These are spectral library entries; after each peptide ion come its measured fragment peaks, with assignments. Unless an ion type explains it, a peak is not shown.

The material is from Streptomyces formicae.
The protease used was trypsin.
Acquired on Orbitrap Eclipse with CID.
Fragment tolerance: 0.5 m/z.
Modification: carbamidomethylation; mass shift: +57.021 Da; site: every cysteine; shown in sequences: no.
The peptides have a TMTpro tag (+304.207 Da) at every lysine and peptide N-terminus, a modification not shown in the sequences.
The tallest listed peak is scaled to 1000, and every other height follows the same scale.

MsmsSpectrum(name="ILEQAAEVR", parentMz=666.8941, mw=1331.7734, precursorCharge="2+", data={274.20: (436, "y2"), 418.36: (362, "b1"), 531.43: (217, "b2"), 657.84: (257, "parent-H2O++"), 660.41: (135, "b3"), 788.48: (113, "b4"), 802.43: (184, "y7"), 898.45: (135, "y8-NH3"), 913.58: (105, "b6-NH3"), 915.54: (645, "y8"), 930.58: (185, "b6"), 1059.62: (1000, "b7"), 1158.72: (208, "b8")})
Match confidence: almost certain, 99%

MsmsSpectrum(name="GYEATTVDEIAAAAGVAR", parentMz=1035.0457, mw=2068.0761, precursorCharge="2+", data={473.28: (106, "y5"), 497.39: (96, "a2"), 525.33: (112, "b2"), 615.31: (108, "y7"), 654.39: (356, "b3"), 686.43: (166, "y8"), 725.36: (315, "b4"), 799.49: (257, "y9"), 826.35: (283, "b5"), 909.49: (221, "b6-H2O"), 927.54: (326, "b6"), 928.50: (1000, "y10"), 1008.49: (375, "b7-H2O"), 1025.94: (136, "parent-H2O++"), 1043.57: (402, "y11"), 1141.61: (734, "b8"), 1243.72: (400, "y13"), 1344.72: (556, "y14"), 1383.68: (196, "b10"), 1415.79: (700, "y15"), 1454.77: (238, "b11"), 1525.68: (159, "b12"), 1544.79: (321, "y16"), 1596.83: (107, "b13"), 1667.81: (109, "b14"), 1707.79: (170, "y17")})
Match confidence: almost certain, 99%